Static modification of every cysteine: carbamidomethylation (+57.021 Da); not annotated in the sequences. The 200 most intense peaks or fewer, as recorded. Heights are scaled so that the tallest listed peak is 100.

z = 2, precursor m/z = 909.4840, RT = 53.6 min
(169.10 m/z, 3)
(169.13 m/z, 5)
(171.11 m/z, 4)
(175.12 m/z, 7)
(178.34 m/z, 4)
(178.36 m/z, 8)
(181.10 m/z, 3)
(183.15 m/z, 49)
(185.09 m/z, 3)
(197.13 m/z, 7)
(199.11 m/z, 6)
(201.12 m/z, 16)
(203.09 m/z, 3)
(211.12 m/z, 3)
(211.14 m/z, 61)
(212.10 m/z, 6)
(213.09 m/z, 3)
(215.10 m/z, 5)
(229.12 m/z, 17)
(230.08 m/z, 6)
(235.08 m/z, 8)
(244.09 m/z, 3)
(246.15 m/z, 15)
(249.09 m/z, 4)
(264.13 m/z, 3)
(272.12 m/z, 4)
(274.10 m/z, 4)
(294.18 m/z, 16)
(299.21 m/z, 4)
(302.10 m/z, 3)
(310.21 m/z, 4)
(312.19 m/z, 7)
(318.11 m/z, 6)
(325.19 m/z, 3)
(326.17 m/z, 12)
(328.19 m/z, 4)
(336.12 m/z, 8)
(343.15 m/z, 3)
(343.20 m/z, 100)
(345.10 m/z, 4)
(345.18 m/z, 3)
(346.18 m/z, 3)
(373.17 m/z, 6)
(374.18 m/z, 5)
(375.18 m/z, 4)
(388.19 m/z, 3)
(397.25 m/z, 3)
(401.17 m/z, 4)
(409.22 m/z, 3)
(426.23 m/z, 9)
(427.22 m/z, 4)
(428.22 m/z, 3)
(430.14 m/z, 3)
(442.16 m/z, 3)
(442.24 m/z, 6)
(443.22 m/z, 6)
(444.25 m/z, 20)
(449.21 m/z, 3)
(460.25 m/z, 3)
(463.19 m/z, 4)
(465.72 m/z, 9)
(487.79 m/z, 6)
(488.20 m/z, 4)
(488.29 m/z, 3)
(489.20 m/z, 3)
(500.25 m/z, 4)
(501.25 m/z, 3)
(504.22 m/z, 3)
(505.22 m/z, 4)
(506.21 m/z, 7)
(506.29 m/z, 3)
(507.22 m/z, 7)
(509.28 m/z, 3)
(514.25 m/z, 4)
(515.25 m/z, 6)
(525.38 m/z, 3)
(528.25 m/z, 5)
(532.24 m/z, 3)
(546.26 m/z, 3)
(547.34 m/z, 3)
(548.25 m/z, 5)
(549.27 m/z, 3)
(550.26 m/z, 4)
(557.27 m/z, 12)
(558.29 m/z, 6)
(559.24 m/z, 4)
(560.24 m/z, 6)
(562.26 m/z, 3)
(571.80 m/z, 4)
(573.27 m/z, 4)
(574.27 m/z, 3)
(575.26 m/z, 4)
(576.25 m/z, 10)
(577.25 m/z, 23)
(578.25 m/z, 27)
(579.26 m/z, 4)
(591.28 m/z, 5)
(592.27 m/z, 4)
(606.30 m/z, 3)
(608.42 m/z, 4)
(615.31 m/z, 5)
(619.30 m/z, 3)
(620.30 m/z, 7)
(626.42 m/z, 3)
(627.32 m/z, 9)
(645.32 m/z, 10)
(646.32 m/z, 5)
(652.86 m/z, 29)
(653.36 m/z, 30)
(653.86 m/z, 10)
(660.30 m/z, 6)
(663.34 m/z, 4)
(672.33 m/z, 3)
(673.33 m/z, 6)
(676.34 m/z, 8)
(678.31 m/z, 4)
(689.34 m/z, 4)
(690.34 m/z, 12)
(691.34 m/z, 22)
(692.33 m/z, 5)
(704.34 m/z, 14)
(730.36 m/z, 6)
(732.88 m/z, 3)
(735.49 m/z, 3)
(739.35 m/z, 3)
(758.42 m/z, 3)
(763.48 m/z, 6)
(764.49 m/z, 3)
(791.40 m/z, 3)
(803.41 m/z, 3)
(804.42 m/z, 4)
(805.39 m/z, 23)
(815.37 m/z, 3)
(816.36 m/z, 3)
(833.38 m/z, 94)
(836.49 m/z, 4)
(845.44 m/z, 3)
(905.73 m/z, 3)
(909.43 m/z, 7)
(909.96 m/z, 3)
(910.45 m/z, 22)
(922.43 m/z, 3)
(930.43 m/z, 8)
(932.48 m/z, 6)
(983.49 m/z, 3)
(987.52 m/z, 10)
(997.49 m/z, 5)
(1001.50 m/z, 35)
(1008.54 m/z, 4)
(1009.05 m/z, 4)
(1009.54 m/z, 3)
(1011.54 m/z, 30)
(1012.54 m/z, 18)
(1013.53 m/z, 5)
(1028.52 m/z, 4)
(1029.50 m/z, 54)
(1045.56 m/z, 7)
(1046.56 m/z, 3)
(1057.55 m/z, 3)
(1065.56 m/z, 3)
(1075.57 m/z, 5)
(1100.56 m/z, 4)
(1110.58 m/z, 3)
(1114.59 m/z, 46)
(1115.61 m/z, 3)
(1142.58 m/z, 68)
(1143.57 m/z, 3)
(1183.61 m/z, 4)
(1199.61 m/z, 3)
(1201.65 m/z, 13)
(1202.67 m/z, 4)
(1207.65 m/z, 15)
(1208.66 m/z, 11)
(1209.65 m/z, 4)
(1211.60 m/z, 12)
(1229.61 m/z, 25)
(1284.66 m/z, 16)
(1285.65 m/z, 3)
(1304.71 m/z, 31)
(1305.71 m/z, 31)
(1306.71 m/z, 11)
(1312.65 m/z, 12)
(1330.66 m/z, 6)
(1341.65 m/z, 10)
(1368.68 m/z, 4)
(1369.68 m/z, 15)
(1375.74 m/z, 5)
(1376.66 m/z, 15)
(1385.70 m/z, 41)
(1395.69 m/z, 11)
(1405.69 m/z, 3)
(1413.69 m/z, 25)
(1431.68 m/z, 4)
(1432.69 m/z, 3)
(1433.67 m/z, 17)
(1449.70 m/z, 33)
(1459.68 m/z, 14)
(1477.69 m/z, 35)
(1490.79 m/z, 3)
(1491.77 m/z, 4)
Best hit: DIVDAPPVPALSFSPHR (prob. 0.90)
Modified residues: none
Precursor mass error: +3.4 ppm
Matched intensity: 16%
Observed mass: 1816.953 Da
Order not shown by the fragments: D1-I2, P7-V8, P9-L11, S12-H16
Matched peaks: y1 175.12, y6 730.36, y9 1011.54, y11 1207.65, y12 1304.71, y12^2 652.86, y13 1375.74, y14 1490.79, b2 229.12, b3 328.19, b4 443.22, b5 514.25, b7-18 690.34, a2 201.12, y12^2 M+1 653.36, y12^2 M+2 653.86, y9 M+1 1012.54, y9 M+2 1013.53, y11 M+1 1208.66, y11 M+2 1209.65, y12 M+1 1305.71, y12 M+2 1306.71
Looks chimeric with: GIDRDFEPVLSM[Oxidation]TPLN, 2+, precursor 910.45. Ions: b2 171.11, y2 246.15, y3 343.20, b4 442.24, y4 444.25, b5 557.27, y5 591.28, y6 678.31, b6 704.34, y7 791.40, b7 833.38, b8 930.43, y9 987.52, b9 1029.50, b10 1142.58, b11 1229.61, b13 1477.69

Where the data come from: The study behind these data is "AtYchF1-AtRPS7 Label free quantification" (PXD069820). The sample comes from Arabidopsis thaliana. Conditions of this sample: material: whole seedlings; time: 11 days old. The peptides result from digestion with trypsin. Setup: Orbitrap Fusion Lumos, HCD.